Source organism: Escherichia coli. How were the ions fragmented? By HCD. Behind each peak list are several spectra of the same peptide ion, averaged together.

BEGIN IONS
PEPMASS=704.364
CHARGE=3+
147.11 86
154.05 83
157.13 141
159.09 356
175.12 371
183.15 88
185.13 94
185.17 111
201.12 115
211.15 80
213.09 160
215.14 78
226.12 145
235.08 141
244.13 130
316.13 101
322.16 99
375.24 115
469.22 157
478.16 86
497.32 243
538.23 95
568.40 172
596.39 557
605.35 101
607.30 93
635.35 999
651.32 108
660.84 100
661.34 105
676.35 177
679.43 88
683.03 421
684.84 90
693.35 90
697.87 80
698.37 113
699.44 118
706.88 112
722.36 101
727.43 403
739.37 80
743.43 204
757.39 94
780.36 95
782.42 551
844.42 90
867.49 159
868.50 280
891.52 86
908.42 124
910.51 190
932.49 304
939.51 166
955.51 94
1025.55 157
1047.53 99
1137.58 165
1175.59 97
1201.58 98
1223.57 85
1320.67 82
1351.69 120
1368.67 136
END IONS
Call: RGVLAVM[+15.9949]PDMDKFPYTVR [fairly high, 95%]
Modified residues: oxidation on M7; Formula: C94H151N25O26S2; Source protein: Polyribonucleotide nucleotidyltransferase (pnp, P05055); Protein positions: 409-426; Taxon: Escherichia coli
Annotated peaks: 175.12 -> y1, 375.24 -> y3, 635.35 -> y5, 782.42 -> y6, 910.51 -> y7, 1025.55 -> y8, 1368.67 -> y11, 684.84 -> y11^2, 497.32 -> b5, 596.39 -> b6, 743.43 -> b7, 955.51 -> b9, 1201.58 -> b11, 679.43 -> b7-CH4SO, 891.52 -> b9-CH4SO, 1137.58 -> b11-CH4SO, 568.40 -> a6, 683.03 -> precursor-CH4SO^3, 698.37 -> precursor-H2O^3